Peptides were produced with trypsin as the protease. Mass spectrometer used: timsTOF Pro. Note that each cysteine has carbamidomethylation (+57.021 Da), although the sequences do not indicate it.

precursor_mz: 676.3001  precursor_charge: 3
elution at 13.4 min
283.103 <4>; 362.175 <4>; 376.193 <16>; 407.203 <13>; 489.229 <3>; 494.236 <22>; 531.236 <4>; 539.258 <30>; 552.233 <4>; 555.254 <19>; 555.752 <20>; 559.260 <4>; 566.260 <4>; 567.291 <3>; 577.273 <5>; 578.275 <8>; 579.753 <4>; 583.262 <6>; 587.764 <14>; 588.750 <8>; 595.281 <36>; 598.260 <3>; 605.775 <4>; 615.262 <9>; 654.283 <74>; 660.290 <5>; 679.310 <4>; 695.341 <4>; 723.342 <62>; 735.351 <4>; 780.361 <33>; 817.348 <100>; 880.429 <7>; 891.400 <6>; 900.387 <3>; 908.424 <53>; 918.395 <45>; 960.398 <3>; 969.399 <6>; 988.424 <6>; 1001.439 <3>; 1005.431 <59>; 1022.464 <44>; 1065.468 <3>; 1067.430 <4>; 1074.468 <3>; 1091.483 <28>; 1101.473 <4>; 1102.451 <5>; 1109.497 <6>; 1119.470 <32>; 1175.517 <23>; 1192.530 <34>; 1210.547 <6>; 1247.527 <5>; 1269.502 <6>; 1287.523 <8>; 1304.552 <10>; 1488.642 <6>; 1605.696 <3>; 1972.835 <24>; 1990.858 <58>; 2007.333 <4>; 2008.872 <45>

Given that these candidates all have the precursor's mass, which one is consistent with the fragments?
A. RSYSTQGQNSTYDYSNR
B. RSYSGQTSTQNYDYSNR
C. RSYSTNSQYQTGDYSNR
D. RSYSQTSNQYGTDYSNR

The answer is A, RSYSTQGQNSTYDYSNR.

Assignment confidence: very strong
Assignments: b6^2+ = 362.175, y3 = 376.193, b3 = 407.203, b4 = 494.236, y4 = 539.258, b10^2+ = 555.254, b10^2+ 13C = 555.752, a5 = 567.291, b5-H2O = 577.273, b5 = 595.281, b11^2+ = 605.775, y10-H2O^2+ = 615.262, y5 = 654.283, b6 = 723.342, b7 = 780.361, y6 = 817.348, a8 = 880.429, b8-NH3 = 891.400, y7-H2O = 900.387, b8 = 908.424, y7 = 918.395, y8 = 1005.431, b9 = 1022.464, b10-H2O = 1091.483, y9-NH3 = 1102.451, b10 = 1109.497, y9 = 1119.470, b11-H2O = 1192.530, b11 = 1210.547, y10 = 1247.527, y11-NH3 = 1287.523, y11 = 1304.552, b13 = 1488.642